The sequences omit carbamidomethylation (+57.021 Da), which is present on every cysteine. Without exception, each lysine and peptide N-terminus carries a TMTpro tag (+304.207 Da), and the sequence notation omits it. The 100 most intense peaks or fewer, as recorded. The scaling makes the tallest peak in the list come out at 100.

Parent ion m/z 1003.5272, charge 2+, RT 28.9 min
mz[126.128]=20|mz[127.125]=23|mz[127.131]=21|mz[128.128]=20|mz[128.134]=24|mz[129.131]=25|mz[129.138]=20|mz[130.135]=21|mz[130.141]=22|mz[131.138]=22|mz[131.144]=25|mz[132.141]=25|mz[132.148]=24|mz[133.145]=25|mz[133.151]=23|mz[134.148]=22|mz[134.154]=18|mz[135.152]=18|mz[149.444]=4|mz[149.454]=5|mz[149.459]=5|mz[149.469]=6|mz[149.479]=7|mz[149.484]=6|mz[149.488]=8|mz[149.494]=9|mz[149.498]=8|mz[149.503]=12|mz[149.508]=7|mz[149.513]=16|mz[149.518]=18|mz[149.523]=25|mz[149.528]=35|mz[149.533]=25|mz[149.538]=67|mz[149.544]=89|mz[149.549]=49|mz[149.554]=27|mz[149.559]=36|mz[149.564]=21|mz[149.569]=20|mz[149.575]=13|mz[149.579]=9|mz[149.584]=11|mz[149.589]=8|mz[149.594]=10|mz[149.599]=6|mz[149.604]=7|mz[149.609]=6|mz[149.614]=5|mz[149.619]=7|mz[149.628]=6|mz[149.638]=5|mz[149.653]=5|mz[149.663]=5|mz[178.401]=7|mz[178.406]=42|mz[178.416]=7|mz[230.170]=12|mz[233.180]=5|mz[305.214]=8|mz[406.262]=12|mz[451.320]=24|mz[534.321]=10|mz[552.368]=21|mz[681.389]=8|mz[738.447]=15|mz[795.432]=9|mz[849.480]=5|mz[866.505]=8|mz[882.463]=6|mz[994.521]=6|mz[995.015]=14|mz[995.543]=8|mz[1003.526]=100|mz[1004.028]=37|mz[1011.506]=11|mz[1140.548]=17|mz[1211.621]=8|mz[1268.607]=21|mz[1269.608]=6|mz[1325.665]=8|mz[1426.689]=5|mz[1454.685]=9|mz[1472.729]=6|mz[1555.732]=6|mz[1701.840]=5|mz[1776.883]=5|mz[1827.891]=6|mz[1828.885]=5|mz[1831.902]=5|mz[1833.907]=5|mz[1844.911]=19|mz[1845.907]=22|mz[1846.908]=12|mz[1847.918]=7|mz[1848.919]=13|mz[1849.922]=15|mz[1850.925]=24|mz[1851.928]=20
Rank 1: TQFNSEEQWTK
Match probability: 0.99
Mods: only the fixed ones
Molecular formula: C77[13C]14H138N18[15N]4O28
Theoretical neutral mass: 2005.0402 Da
Precursor error: -0.2 ppm
Matched intensity: 48%
Bonds covered: 10 of 10
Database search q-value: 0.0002
Protein: Beclin-1 (BECN1, Q14457)
Residues: 417-427
Protein's organism: Homo sapiens
Measured neutral mass: 2005.040 Da
Order taken from the database: none
Matched peaks:
y1	451.320
y2	552.368
y3	738.447
y4	866.505
y5	995.543
y7	1211.621
y8	1325.665
y9	1472.729
b1	406.262
b2	534.321
b3	681.389
b4	795.432
b5	882.463
b6	1011.506
b7	1140.548
b8	1268.607
b9	1454.685
b10	1555.732
y4-17	849.480
a9	1426.689
prec-18^2+	994.521
prec-17^2+	995.015
prec^2+	1003.526
tag ion	305.214
reporter	126.128
reporter	127.125
reporter	127.131
reporter	128.128
reporter	128.134
reporter	129.131
reporter	129.138
reporter	130.135
reporter	130.141
reporter	131.138
reporter	131.144
reporter	132.141
reporter	132.148
reporter	133.145
reporter	133.151
reporter	134.148
reporter	134.154
reporter	135.152
prec^2+ isotope	1004.028
b8 isotope	1269.608

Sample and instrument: Sample from Homo sapiens. Sample details: strain: HCT116; material: cell lysate; extract: soluble fraction after 48-58 °C heat gradient; multiplexed treatments: water control, O-acetyl-ADP-ribose, ADP-ribose, nicotinamide, NAD, AMP (1 mM each). The peptides come from proteins digested with trypsin. Recorded with HCD fragmentation (instrument: Orbitrap Fusion Lumos).